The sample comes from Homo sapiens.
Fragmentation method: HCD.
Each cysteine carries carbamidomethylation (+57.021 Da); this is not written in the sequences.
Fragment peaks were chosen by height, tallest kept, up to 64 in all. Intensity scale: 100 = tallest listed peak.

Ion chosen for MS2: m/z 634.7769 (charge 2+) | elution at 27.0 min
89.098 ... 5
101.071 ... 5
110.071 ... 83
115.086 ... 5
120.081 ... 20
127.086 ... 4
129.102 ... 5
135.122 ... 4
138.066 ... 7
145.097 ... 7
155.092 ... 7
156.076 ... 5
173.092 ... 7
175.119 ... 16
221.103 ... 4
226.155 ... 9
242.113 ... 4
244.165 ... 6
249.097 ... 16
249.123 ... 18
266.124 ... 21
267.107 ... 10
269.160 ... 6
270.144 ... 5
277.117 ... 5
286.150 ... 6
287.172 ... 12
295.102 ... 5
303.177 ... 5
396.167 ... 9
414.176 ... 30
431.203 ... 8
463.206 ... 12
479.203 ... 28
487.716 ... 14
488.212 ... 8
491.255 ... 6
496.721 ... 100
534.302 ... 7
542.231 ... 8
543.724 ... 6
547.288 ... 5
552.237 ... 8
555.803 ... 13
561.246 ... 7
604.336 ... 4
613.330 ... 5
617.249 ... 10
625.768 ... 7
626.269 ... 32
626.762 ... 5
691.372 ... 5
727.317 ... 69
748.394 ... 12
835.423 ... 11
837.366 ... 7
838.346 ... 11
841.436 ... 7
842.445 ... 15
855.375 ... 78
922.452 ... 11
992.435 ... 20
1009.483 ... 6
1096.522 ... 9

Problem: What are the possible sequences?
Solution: {"FEHQTYCQR": "firm"}

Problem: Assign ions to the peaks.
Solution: y7²⁺ = 496.721, Imm-H = 110.071, y6 = 855.375, y5 = 727.317, y4 = 626.269, b3 = 414.176, internal-HQ = 266.124, y7 = 992.435, Imm-F = 120.081, a2 = 249.123, y1 = 175.119, internal-EH-H2O = 249.097, y7-H2O²⁺ = 487.716, y3 = 463.206, y6-NH3 = 838.346, internal-EH = 267.107, b3-H2O = 396.167, b4 = 542.231, y8-H2O²⁺ = 552.237, y7-NH3²⁺ = 488.212, y8²⁺ = 561.246, precursor-H2O²⁺ = 625.768, y6-H2O = 837.366, y2-NH3 = 286.150, Imm-Q = 101.071, y2 = 303.177, b2 = 277.117

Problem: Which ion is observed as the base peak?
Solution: Assignment for m/z 496.721: y7²⁺, i.e. the last 7 residues (HQTYCQR), charge 2+.

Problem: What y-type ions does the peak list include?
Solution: y1, y2, y3, y4, y5, y6, y7 and y8.